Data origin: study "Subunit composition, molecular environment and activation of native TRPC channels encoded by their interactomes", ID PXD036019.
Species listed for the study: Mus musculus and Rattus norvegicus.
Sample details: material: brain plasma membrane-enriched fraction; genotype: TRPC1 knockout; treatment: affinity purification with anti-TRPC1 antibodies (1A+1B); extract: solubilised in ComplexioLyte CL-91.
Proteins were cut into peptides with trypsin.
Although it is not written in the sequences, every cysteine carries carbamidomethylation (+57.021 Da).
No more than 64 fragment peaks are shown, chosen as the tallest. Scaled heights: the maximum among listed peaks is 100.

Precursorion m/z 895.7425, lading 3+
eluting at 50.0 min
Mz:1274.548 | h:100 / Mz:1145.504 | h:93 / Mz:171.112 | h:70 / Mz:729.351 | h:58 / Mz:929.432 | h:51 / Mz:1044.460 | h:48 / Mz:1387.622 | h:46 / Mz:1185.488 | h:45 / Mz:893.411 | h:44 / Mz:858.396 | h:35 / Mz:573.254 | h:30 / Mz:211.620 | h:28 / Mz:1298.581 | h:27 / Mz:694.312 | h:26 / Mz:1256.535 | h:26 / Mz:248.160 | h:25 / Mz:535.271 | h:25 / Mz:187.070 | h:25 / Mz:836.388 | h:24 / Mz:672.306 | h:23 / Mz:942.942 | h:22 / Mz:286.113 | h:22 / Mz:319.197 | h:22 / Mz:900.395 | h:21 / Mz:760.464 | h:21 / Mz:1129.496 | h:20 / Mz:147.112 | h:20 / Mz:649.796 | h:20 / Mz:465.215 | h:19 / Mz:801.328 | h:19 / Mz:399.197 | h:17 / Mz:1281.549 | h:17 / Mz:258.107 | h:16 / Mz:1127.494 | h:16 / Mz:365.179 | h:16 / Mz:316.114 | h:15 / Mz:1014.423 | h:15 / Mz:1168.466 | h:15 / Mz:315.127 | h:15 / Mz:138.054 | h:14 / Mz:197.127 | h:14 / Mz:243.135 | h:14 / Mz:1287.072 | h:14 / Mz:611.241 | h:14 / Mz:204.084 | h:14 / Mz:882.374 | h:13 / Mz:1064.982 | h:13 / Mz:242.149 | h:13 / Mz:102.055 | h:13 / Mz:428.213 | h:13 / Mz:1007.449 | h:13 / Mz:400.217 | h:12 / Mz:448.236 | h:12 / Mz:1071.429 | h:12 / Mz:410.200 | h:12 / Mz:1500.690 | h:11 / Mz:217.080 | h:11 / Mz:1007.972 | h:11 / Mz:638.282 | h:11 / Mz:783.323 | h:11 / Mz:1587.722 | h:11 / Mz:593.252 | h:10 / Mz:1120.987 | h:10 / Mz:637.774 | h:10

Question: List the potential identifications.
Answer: LGAGEEDEVNGNLLETDAEGHSEATK
Certainty: 99%

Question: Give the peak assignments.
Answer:
1274.548	y12
1145.504	y11
171.112	b2
729.351	y7
929.432	y9
1044.460	y10
1387.622	y13
1185.488	b12
893.411	y17++
858.396	y8
573.254	y11++
1298.581	b13
694.312	y13++
1256.535	y12-H2O
248.160	y2
535.271	y5
187.070	internal GE
836.388	y16++
942.942	y18++
286.113	internal NGN
319.197	y3
900.395	b9
1129.496	y21++
147.112	y1
465.215	y9++
801.328	b8
399.197	internal NGNL
1281.549	b13-NH3
258.107	internal AGE
1127.494	y11-H2O
365.179	y7++
316.114	internal GEE
1014.423	b10
1168.466	b12-NH3
315.127	internal GAGE
243.135	internal LE
882.374	b9-H2O
1064.982	y20++
242.149	b3
102.055	immonium E
428.213	b5
1007.449	y19++
400.217	a5
448.236	y4
410.200	b5-H2O
1500.690	y14
217.080	internal TD
638.282	y12++ M+1
783.323	b8-H2O
1120.987	y21-NH3++
637.774	y12++

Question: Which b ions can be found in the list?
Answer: b2, b3, b5, b8, b9, b10, b12 and b13.

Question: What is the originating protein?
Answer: Dystonin (Dst, Q91ZU6, Mus musculus), residues 3744 to 3769.